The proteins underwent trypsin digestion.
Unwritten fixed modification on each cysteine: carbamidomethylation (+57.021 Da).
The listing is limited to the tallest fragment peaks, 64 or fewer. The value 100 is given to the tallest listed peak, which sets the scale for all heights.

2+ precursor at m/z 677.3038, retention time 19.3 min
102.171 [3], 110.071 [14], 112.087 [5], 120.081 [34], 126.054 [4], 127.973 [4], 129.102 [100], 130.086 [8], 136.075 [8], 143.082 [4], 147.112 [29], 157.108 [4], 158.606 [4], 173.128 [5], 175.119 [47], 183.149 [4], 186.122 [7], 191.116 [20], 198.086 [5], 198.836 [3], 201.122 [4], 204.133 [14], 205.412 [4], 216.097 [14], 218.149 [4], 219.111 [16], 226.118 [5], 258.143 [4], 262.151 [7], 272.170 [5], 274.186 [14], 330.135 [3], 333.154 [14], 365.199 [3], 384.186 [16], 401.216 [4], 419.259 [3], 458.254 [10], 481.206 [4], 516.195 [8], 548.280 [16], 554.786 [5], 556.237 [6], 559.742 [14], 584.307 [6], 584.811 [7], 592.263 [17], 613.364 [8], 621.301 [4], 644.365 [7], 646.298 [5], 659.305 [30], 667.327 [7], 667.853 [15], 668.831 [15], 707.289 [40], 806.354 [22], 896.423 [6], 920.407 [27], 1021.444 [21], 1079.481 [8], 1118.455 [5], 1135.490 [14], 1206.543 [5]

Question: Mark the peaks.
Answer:
imm(R-NH3): 112.087
imm(F): 120.081
y1-H2O: 157.108
y1: 175.119
a2: 191.116
b2: 219.111
y2: 262.151
b3: 333.154
y10-NH3++: 559.742
y5: 592.263
y6: 707.289
y7: 806.354
y8: 920.407
y9: 1021.444
y10-NH3: 1118.455
y10: 1135.490
y11: 1206.543

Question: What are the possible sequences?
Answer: FANTNVDENSSR (almost certain)

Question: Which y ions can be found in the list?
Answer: y1, y2, y5, y6, y7, y8, y9, y10 and y11.

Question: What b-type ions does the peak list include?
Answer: b2 and b3.

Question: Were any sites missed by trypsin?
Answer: No missed sites.

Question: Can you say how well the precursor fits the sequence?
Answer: Calculated m/z 677.3051 implies an error of -1.9 ppm.